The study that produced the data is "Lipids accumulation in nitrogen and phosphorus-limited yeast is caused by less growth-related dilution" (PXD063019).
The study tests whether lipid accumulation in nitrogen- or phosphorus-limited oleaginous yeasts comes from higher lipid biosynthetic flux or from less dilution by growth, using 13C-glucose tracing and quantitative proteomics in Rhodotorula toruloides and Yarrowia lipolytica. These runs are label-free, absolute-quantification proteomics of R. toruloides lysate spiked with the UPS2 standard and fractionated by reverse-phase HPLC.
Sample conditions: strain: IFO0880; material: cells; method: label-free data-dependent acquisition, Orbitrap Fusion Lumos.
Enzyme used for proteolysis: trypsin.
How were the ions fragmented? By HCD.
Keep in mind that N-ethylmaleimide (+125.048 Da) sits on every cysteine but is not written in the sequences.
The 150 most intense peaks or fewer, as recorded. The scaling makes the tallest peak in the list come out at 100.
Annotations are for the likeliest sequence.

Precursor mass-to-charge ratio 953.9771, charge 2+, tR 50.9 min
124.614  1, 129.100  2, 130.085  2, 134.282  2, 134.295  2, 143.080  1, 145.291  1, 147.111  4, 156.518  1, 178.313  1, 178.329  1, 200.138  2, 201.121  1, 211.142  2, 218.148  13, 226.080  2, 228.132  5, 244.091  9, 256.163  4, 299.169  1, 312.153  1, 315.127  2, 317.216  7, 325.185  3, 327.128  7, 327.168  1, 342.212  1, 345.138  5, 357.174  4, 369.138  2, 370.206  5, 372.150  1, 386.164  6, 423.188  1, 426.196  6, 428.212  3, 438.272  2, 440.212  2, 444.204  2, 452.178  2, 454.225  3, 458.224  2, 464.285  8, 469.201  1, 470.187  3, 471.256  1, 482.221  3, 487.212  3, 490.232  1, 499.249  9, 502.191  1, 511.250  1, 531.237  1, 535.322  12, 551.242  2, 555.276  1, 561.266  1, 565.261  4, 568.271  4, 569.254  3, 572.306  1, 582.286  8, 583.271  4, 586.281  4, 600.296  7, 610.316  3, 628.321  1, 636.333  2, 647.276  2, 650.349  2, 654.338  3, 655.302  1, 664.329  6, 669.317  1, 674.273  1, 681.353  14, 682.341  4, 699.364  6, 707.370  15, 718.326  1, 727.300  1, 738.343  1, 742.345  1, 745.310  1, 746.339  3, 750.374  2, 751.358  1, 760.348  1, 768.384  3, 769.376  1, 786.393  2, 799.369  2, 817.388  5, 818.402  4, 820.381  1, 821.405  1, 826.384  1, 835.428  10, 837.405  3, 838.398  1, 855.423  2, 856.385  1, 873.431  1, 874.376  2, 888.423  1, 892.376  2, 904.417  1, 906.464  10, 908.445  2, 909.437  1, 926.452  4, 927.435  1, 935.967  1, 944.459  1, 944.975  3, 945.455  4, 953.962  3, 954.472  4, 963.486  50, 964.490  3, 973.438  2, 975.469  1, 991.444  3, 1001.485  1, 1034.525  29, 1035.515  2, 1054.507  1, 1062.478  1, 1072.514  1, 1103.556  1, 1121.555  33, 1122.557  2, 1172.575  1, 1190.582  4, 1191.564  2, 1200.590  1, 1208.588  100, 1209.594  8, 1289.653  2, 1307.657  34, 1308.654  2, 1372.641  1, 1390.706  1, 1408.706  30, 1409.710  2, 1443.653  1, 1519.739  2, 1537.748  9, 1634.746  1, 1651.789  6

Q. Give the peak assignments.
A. y1 +K (147.111); y2 +A (218.148); y3 +V (317.216); y4 +F (464.285); y5 +A (535.322); y6 +D (650.349); y7 +G (707.370); y8 +Q (835.428); y9 +A (906.464); y10 +G (963.486); y11 +A (1034.525); y12 +S (1121.555); y13 +S (1208.588); y14 +V (1307.657); y14++ (654.338); y15 +T (1408.706); y16 +E (1537.748); y16++ (769.376); y17 +N (1651.789); b2 +AA (143.080); b3 +I (256.163); b4 +N (370.206); b5 +E (499.249); b6 +T (600.296); b7 +V (699.364); b8 +S (786.393); b9 +S (873.431); b10 +A (944.459); b11 +G (1001.485); b12 +A (1072.514); b13 +Q (1200.590); b15 +GD (1372.641); b16 +A (1443.653); y1-H2O (129.100); y1-NH3 (130.085); y2-H2O (200.138); y2-NH3 (201.121); y8-NH3 (818.402); y12-H2O (1103.556); y13-H2O (1190.582); y13-NH3 (1191.564); y14-H2O (1289.653); y15-H2O (1390.706); y16-H2O (1519.739); y17-NH3 (1634.746); y17-H2O++ (817.388); b5-NH3 (482.221); b6-H2O (582.286); b6-NH3 (583.271); b7-H2O (681.353); b7-NH3 (682.341); b8-H2O (768.384); b9-H2O (855.423); b10-H2O (926.452); b10-NH3 (927.435); b12-H2O (1054.507); a4 (342.212); a5 (471.256); a6 (572.306); prec-H2O++ (944.975); prec-NH3++ (945.455); internal NE-H2O (226.080); internal IN (228.132); internal NE (244.091); internal AIN (299.169); internal NET-H2O (327.128); internal NET (345.138); internal INE (357.174); internal AQGD (372.150); internal AINE (428.212); internal NETV (444.204); internal INET (458.224); y10 M+1 (964.490); y12 M+1 (1122.557); y13 M+1 (1209.594); y14 M+1 (1308.654); y15 M+1 (1409.710)

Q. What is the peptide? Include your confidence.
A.
- AAINETVSSAGAQGDAFVAK (99%)

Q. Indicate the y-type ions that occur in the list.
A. y1, y2, y3, y4, y5, y6, y7, y8, y9, y10, y11, y12, y13, y14, y15, y16 and y17.

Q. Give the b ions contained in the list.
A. b2, b3, b4, b5, b6, b7, b8, b9, b10, b11, b12, b13, b15 and b16.

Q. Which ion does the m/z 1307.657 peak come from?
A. The peak at m/z 1307.657 comes from y14, that is, the last 14 residues (VSSAGAQGDAFVAK), charge 1+.

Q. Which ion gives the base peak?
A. The peak at m/z 1208.588 is the ion y13, which here means the last 13 residues (SSAGAQGDAFVAK), charge 1+.